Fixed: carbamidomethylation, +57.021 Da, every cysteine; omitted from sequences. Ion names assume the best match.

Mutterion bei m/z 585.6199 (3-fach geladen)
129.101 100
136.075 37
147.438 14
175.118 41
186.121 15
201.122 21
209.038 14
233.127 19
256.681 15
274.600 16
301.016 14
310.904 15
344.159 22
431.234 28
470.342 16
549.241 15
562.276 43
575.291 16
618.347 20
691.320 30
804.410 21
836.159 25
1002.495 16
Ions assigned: 136.08 [Y immonium], 175.12 [y1+], 431.23 [y4+], 562.28 [y5+], 691.32 [y6+], 804.41 [b8+]
Interpretation: TKPTYVGGM(+15.99)LEMANAR
Chance of being right: 90%
Monoisotopic mass: 1753.8491 Da | Matched intensity: 35% | Bond coverage: 5 of 15 | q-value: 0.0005 | Neutral mass: 1753.838 Da | Stretches of unproven order: T1-G8, M9-L10, A13-A15

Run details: The sample was obtained from Nitrospira moscoviensis. Sample conditions: run type: fraction series; strain: M-1; genome: NZ_CP011801.1; material: cells; medium: NOB mineral salts medium with nitrite; setting: membrane bioreactor, steady state; extract: soluble protein fraction, high pH reversed-phase fractionated; fraction: high pH fraction 5. The sample was digested using trypsin. Instrument | Q Exactive.